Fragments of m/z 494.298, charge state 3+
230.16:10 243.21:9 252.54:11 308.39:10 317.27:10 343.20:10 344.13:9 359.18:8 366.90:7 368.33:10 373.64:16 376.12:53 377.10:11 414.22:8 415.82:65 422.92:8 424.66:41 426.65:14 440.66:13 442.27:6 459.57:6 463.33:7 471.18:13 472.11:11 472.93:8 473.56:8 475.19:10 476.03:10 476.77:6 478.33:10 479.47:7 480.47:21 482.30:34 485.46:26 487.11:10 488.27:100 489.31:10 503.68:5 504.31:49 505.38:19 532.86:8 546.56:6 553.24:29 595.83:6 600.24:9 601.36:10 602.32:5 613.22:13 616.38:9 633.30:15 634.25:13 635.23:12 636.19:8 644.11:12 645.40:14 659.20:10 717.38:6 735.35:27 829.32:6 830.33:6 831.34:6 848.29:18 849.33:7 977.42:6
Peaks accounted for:
376.12: y1
504.31: y2
633.30: y3
317.27: y3²⁺
373.64: y4²⁺
735.35: b4
368.33: b4²⁺
848.29: b5
977.42: b6
553.24: b7²⁺
717.38: b4-H2O
415.82: b5-H2O²⁺
424.66: b5²⁺ or y5²⁺
488.27: precursor-H2O³⁺
377.10: y1+i
505.38: y2+i
849.33: b5+i
Putative peptide: [TMT6plex]-YQLTLEQK[TMT6plex], 0.99
Intensity explained: 50%; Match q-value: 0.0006; Measured neutral mass: 1479.872 Da

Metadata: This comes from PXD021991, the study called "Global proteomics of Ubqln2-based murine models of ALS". Species in the dataset: Homo sapiens and Mus musculus. Sample details: material: hippocampus; tmt channels: Ubqln2 knockout and wild type littermates mixed; method: TMT10-plex SPS-MS3, Orbitrap Fusion; fraction: 11. The peptides result from digestion with trypsin. MS2 fragmentation method: CID. The fragment scans are low resolution (about ±0.5 m/z).